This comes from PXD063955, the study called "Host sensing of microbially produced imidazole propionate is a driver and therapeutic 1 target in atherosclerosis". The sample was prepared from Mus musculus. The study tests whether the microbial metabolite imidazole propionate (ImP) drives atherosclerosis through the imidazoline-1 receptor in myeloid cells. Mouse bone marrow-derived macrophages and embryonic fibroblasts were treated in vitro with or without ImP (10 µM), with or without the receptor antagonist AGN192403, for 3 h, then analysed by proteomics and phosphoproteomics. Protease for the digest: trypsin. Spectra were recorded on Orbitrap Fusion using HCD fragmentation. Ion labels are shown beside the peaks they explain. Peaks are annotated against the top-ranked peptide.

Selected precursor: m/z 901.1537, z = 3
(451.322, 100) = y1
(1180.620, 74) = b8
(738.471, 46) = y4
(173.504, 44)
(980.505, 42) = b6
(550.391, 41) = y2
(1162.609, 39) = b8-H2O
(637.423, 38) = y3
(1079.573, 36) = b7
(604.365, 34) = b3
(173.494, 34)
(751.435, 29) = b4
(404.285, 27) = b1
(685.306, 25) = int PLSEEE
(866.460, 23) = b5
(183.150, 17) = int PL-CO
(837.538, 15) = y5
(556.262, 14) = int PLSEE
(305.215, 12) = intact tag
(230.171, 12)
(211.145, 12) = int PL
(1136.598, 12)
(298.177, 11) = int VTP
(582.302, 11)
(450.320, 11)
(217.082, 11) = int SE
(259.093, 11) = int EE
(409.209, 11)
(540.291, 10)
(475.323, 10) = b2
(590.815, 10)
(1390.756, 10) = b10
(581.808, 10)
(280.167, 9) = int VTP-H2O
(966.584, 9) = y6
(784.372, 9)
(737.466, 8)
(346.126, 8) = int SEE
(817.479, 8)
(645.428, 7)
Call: [TMTpro]-VAEFN[Deamidated]NVTPLSEEEVTSVK[TMTpro]
How sure: 98%
Molecular formula: C107[13C]14H195N23[15N]4O41
Calculated monoisotopic mass: 2700.4355 Da
Share of listed intensity explained: 78%
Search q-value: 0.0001
Protein: Microtubule-associated protein 4 (Map4, P27546)
Protein positions: 496-514
Protein's organism: Mus musculus
Stretches of unproven order: P9-L10, S11-E13